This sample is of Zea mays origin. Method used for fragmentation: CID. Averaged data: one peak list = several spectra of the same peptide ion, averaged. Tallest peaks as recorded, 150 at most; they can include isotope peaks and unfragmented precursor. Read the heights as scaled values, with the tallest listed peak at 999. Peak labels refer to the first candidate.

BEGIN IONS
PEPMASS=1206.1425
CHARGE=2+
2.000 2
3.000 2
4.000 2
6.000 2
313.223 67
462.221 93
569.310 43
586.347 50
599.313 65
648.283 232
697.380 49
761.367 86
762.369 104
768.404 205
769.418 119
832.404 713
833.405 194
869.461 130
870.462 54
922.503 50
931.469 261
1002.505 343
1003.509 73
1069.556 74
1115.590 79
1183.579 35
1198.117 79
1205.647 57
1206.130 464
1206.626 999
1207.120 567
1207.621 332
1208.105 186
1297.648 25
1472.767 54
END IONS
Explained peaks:
m/z 462.221: y4
m/z 648.283: y6
m/z 697.380: b7
m/z 761.367: y7
m/z 768.404: b8
m/z 769.418: b8 isotope
m/z 832.404: y8
m/z 833.405: y8 isotope
m/z 869.461: b9
m/z 870.462: b9 isotope
m/z 931.469: y9
m/z 1002.505: y10
m/z 1003.509: y10 isotope
m/z 1115.590: y11
m/z 1183.579: b12
m/z 1206.130: prec^2
m/z 1206.626: prec^2 isotope
m/z 1207.120: prec^2 2nd isotope
m/z 1207.621: prec^2 3rd isotope
First choice: VAAVLDQATAQDLLAVALDATGER [99%]
Modifications: none
Elemental formula: C103H175N29O37
Calculated mass: 2410.2704 Da
Cleavages seen: 11 of 23